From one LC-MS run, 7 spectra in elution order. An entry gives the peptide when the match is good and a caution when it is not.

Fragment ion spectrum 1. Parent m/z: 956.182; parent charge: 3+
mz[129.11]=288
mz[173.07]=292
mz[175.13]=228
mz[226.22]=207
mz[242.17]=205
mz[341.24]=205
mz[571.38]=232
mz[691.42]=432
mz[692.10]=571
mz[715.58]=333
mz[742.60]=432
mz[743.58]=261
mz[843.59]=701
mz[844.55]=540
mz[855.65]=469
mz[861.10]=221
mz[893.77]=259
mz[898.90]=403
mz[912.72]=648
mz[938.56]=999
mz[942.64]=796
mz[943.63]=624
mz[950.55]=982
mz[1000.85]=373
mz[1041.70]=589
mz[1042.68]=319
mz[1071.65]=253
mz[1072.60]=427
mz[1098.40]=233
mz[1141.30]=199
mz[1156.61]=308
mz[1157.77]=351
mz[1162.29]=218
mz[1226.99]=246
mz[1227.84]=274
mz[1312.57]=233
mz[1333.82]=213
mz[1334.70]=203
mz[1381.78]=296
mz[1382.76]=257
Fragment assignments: 173.07 is b2, 175.13 is y1, 571.38 is y5, 691.42 is y13++, 742.60 is y7, 743.58 is y7 13C, 843.59 is y8, 855.65 is b15++, 898.90 is y24+++, 942.64 is y9, 1000.85 is b9, 1041.70 is y10, 1042.68 is y10 13C, 1156.61 is y11, 1162.29 is y21++, 1226.99 is y22++, 1227.84 is b11, 1381.78 is y13
Rank 1: TALQEEIKSKVEQPQDVVTGNPTVVR via the M+1 peak (85%) or other (15%)
Modified residues: none
Molecular formula: C123H209N35O43
Bonds covered: 13 of 25
Taxon: Mus musculus

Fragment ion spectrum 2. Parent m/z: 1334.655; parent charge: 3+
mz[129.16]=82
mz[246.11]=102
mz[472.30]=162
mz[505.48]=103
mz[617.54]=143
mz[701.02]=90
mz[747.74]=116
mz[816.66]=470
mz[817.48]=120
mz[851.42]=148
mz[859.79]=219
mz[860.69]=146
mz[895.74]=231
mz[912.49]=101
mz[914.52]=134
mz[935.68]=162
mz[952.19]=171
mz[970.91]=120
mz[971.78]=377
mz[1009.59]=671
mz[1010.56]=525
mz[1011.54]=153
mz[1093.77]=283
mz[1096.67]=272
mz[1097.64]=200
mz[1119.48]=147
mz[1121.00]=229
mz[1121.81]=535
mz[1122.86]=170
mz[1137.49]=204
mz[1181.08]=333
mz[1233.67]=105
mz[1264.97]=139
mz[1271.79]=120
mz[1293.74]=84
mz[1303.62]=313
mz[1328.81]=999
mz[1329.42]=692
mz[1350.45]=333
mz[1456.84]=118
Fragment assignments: 246.11 is y2, 472.30 is y4, 505.48 is y9++, 617.54 is y11++, 701.02 is b14++, 816.66 is y15++, 895.74 is y17++, 912.49 is y8, 952.19 is y18++, 1009.59 is y9, 1010.56 is y9 13C, 1093.77 is y21++, 1096.67 is y10, 1097.64 is y10 13C, 1181.08 is y34+++, 1233.67 is y11, 1271.79 is y37+++, 1303.62 is b13, 1328.81 is p-H2O+++
Rank 1: TSASDLSRGEGLEPQAESPSVLGTPISTHSPPSQQPEAR via the M+1 peak (85%) or other (15%)
Modified residues: none
Molecular formula: C167H270N50O64
Bonds covered: 14 of 38
Taxon: Mus musculus

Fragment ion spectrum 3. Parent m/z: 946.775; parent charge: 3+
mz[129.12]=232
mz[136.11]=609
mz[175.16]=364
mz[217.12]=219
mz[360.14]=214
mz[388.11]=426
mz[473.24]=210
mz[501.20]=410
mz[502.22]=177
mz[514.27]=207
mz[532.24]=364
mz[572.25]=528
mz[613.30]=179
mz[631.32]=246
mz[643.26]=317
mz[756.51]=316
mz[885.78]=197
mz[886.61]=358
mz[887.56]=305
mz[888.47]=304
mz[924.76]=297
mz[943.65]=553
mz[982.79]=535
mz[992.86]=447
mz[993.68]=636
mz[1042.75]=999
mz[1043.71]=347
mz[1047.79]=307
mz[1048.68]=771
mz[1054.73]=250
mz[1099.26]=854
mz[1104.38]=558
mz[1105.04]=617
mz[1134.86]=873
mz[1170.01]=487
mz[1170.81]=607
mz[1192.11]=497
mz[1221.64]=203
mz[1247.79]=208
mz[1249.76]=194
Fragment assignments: 175.16 is y1, 217.12 is b2, 360.14 is y3, 473.24 is y4, 514.27 is b5-H2O, 532.24 is b5, 613.30 is b6-H2O, 631.32 is b6, 924.76 is y18++, 982.79 is y19++, 1104.38 is y21++
Rank 1: TDEDAVLMDGLTESDTASVNEN[Deamidated]GLGKR (30%) or TDEDAVLMDGLTESDTASVNENGLGKR via the M+1 peak (30%) or TDEDAVLMDGLTESDTASVN[Deamidated]ENGLGKR (10%) or other (30%)

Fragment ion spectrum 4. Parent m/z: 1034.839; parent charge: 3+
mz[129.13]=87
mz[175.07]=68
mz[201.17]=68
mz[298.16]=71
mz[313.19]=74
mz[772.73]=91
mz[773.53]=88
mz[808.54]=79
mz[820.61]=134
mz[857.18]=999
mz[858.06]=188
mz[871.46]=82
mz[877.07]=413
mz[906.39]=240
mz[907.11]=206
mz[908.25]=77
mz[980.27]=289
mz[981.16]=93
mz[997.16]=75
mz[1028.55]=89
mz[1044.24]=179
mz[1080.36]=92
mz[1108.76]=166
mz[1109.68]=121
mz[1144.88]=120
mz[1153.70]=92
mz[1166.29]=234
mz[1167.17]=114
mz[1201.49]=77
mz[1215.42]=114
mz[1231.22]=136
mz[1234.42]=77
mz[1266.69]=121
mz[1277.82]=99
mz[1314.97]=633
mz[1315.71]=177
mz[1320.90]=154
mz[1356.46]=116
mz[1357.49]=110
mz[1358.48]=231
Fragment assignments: 175.07 is y1, 201.17 is b2, 298.16 is b3-H2O, 772.73 is y14++, 808.54 is y15++, 820.61 is y7, 857.18 is y16++, 877.07 is y24+++, 906.39 is y17++, 980.27 is y18++, 997.16 is y28+++, 1028.55 is p-H2O+++, 1044.24 is y19++, 1108.76 is y20++, 1166.29 is y21++, 1314.97 is y24++, 1358.48 is y25++
Rank 1: LSDASPAEDEQFVPAPLNVAETSSSVRER via the M+1 peak (45%) or LSDASPAEDEQ[Deamidated]FVPAPLNVAETSSSVRER (30%) or LSDASPAEDEQFVPAPLN[Deamidated]VAETSSSVRER (10%) or other (15%)
Taxon: Mus musculus

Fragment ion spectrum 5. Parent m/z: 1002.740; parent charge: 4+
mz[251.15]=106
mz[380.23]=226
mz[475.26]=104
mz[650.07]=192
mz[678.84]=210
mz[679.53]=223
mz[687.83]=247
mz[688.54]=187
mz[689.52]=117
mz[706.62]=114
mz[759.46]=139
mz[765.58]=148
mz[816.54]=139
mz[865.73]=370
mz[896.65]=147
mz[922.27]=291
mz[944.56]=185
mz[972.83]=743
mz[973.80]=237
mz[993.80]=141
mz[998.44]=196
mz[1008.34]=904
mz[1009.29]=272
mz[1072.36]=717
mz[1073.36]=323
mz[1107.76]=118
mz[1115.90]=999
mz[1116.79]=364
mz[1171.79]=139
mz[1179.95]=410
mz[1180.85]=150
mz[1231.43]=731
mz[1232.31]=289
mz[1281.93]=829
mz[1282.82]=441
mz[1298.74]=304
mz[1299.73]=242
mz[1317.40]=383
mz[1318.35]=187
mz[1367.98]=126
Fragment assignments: 380.23 is b7++, 687.83 is b13++, 759.46 is b7, 765.58 is y12++, 816.54 is b8, 865.73 is y14++, 922.27 is y15++, 944.56 is b9, 972.83 is y16++, 1008.34 is y17++, 1072.36 is y18++ or b10, 1115.90 is y19++, 1179.95 is y20++, 1231.43 is y21++, 1281.93 is y22++, 1298.74 is y35+++, 1317.40 is y23++, 1367.98 is y24++
Rank 1: LPSSSTWGQQSNTATCQSQATLSLAEIQKLEEERER via the M+1 peak (55%) or LPSSSTWGQQSNTATCQSQATLSLAEIQ[Deamidated]KLEEERER (15%) or LPSSSTWGQQSNTATCQSQ[Deamidated]ATLSLAEIQKLEEERER (5%) or LPSSSTWGQQSNTATCQ[Deamidated]SQATLSLAEIQKLEEERER (5%) or other (20%)

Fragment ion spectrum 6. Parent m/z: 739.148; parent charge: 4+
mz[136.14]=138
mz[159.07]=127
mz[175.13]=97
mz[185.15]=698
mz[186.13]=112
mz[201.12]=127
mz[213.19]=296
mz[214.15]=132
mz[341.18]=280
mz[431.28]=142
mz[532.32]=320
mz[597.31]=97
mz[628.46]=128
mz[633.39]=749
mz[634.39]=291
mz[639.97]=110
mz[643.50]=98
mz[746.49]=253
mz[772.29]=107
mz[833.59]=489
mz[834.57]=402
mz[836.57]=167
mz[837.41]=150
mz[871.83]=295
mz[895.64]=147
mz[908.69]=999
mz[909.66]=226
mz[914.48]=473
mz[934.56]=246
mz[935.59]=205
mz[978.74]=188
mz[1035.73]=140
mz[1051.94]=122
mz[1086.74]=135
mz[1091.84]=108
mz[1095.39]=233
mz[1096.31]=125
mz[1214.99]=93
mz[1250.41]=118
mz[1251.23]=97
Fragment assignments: 175.13 is y1, 185.15 is a2, 213.19 is b2, 341.18 is b3, 431.28 is y3, 532.32 is y4, 633.39 is y5, 634.39 is y5 13C, 746.49 is y6, 833.59 is y7, 871.83 is y23+++, 914.48 is y24+++, 934.56 is y8, 978.74 is y17++, 1091.84 is y19++, 1214.99 is y21++, 1250.41 is y22++
Rank 1: LVQLADMLLNHNRNVTSVTSLTTQQR via the M+1 peak (65%) or LVQLADMLLN[Deamidated]HNRNVTSVTSLTTQQR (5%) or LVQLADMLLNHNRN[Deamidated]VTSVTSLTTQQR (5%) or LVQLADMLLNHN[Deamidated]RNVTSVTSLTTQQR (5%) or other (20%)
Taxon: Mus musculus

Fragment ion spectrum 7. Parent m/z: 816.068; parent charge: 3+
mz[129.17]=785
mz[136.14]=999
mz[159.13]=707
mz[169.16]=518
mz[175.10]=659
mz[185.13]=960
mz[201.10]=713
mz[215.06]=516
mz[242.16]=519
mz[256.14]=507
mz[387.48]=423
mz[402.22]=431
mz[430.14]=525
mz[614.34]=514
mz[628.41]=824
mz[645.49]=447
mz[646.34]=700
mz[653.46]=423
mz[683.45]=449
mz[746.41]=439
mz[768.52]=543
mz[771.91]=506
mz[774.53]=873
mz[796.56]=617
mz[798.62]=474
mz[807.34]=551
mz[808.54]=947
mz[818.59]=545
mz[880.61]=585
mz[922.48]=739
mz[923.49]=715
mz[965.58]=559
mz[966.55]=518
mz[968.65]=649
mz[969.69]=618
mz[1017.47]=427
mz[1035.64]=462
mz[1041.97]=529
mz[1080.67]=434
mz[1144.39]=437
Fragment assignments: 159.13 is W immonium, 175.10 is y1, 185.13 is b2, 256.14 is b3, 402.22 is y3, 646.34 is y5, 683.45 is b7, 774.53 is y6, 796.56 is b8, 1017.47 is y8
Rank 1: ALAIGEQLPVFGECGWQEDINR via the M+1 peak (90%)
Modified residues: none
Molecular formula: C108H165N29O34S
Bonds covered: 9 of 21
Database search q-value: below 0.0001
Taxon: Mus musculus

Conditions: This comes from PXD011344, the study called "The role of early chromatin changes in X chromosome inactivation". Species: Mus musculus. The protease used was trypsin. Acquisition details: instrument Orbitrap Fusion, fragmentation HCD. Fragments were measured at unit resolution, so match them within 0.5 m/z.